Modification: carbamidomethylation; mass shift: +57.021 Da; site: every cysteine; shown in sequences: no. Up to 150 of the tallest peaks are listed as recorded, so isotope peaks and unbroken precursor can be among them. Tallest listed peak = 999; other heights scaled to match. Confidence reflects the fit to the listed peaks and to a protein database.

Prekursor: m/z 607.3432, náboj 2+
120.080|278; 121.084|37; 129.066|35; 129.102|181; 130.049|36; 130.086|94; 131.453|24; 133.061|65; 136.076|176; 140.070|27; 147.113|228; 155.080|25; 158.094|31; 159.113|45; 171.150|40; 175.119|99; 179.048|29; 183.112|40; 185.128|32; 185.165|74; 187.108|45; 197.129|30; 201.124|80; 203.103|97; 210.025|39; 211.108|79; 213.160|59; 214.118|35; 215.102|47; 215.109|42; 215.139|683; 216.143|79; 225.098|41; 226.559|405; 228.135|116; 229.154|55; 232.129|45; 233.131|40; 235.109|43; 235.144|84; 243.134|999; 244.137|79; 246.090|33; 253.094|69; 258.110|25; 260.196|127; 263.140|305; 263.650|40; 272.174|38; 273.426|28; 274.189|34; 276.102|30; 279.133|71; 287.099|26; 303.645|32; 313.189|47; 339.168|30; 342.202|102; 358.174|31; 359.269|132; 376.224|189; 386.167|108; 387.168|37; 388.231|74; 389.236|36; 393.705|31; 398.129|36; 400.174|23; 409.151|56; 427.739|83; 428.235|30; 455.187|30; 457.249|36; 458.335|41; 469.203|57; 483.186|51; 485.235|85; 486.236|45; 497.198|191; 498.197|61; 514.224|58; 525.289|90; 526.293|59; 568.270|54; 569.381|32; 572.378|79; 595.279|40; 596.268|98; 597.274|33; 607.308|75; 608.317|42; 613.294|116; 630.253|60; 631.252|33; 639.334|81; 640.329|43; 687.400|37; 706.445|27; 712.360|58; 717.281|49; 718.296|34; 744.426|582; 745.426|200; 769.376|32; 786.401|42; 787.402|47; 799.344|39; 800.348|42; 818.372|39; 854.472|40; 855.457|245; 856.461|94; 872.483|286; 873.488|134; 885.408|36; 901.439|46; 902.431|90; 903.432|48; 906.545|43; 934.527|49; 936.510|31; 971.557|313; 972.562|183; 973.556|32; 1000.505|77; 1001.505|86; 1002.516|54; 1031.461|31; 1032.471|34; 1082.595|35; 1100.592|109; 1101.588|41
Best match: IEVQGDNVVIK
Reliability: firm, 99%
Modified residues: none | Formula: C53H92N14O18 | Calculated mass: 1212.6714 Da | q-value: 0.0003 | Source protein: ABC transporter substrate-binding protein (CBS1_09695, A0ABX5QTY2) | Neutral mass: 1212.672 Da | Termini: one end was not made by the enzyme | Residues whose order the peaks leave open: none
Fragment assignments:
mz,ion
129.102,y1-H2O
130.086,y1-NH3
147.113,y1
185.165,int(VI-CO)
213.160,int(VI)
214.118,int(NV)
215.139,a2
216.143,a2 M+1
228.135,int(VQ)
243.134,b2
244.137,b2 M+1
260.196,y2
287.099,int(GDN)
313.189,int(NVV)
342.202,b3
359.269,y3
386.167,int(GDNV)
387.168,int(GDNV) M+1
427.739,y8-H2O++
428.235,y8-NH3++
458.335,y4
572.378,y5
687.400,y6
744.426,y7
745.426,y7 M+1
854.472,y8-H2O
855.457,y8-NH3
856.461,y8-NH3 M+1
872.483,y8
873.488,y8 M+1
971.557,y9
972.562,y9 M+1
1082.595,y10-H2O
1100.592,y10
1101.588,y10 M+1

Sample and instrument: The analysed material came from Fervidobacterium changbaicum. Recorded for this sample: strain: CBS-1; genome: CP026721. Proteins were cut into peptides with trypsin. Data were collected on Orbitrap Exploris 480.